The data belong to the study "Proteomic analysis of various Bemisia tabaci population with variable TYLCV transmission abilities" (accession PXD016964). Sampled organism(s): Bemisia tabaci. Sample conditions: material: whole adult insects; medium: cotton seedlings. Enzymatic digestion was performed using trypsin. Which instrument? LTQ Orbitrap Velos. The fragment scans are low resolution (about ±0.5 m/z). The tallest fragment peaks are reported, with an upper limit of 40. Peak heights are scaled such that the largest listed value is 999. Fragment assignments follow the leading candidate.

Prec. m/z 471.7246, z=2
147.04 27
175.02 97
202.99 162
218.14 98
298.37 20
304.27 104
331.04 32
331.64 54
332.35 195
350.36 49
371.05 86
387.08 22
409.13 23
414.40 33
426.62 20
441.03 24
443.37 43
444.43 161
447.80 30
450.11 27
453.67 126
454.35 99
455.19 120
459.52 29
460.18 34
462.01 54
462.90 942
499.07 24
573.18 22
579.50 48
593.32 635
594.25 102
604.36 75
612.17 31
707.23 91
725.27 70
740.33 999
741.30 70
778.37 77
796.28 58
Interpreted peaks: 147.04: y1 +K, 218.14: y2 +A, 444.43: y4 +LI, 593.32: y5 +C[Methylthio], 740.33: y6 +F, 371.05: y6++, 414.40: y7++ +S, 202.99: b2 +DS, 499.07: b4 +FC[Methylthio], 612.17: b5 +L, 725.27: b6 +I, 796.28: b7 +A, 707.23: b6-H2O, 778.37: b7-H2O, 175.02: a2, 462.90: precursor-H2O++, 594.25: y5 13C, 741.30: y6 13C
Plausible peptides:
* DSFC[Methylthio]LIAK (85%)
* DSFC[Methylthio]LLAK (10%)
Mass alone cannot separate the I and L versions.
Modifications: methylthio (MMTS) blocking on C4
Elemental formula: C41H67N9O12S2
Precursor error: -0.4 ppm
Backbone bonds with an ion: 7 of 7
Order not fixed by the main ion series: none